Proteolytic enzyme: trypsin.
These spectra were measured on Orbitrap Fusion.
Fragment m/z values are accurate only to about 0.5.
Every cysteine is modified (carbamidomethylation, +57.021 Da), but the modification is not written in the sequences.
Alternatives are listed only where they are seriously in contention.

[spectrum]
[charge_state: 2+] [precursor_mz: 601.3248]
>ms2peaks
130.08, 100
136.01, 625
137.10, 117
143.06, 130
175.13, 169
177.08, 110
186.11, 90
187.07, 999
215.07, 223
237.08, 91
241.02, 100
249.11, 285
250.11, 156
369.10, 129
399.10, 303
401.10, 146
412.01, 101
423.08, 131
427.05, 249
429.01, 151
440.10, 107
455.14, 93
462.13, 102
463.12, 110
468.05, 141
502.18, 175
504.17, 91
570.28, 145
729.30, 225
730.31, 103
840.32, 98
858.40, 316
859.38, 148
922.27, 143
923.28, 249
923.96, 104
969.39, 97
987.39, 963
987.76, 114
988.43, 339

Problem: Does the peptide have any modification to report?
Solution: No.

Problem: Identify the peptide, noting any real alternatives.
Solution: TIEEQVEVVR - 99%

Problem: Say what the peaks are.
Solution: {"187.07": "a2", "987.39": "y8", "858.40": "y7", "729.30": "y6", "215.07": "b2", "502.18": "y4", "175.13": "y1", "859.38": "y7 iso1", "730.31": "y6 iso1", "840.32": "y7-H2O", "969.39": "y8-H2O", "455.14": "b4-H2O"}

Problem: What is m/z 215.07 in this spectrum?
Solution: Ion b2 is the peak at m/z 215.07: the first 2 residues (TI), charge 1+.

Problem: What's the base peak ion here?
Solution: m/z 187.07 is assigned as a2, that is, the first 2 residues (TI), charge 1+, minus CO.